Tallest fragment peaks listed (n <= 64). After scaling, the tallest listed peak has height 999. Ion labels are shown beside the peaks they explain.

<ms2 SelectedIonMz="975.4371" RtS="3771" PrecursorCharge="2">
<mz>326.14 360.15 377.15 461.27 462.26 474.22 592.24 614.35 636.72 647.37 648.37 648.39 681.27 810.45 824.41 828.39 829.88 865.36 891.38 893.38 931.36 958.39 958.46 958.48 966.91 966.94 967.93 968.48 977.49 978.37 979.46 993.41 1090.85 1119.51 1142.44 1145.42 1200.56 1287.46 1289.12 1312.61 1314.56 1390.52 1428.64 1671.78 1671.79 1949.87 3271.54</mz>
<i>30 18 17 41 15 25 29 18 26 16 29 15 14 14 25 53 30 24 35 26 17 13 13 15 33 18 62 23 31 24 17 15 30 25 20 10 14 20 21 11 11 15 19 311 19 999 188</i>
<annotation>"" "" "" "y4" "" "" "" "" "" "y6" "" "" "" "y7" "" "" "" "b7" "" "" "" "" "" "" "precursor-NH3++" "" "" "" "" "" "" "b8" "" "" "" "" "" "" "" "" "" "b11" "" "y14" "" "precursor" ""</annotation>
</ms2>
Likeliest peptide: YDPFNNNQM(+15.99)YSVNSIK
Match probability: 90%
Modifications: oxidation on M9
Formula: C85H124N22O29S
Calculated mass: 1948.8625 Da
Bond coverage: 7 of 15
Taxon: Flavobacterium johnsoniae

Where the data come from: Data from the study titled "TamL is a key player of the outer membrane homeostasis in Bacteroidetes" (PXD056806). Sample organism: Flavobacterium johnsoniae. The sample: medium: CYE medium. Protein digestion was performed with trypsin. Spectra were acquired on timsTOF Pro.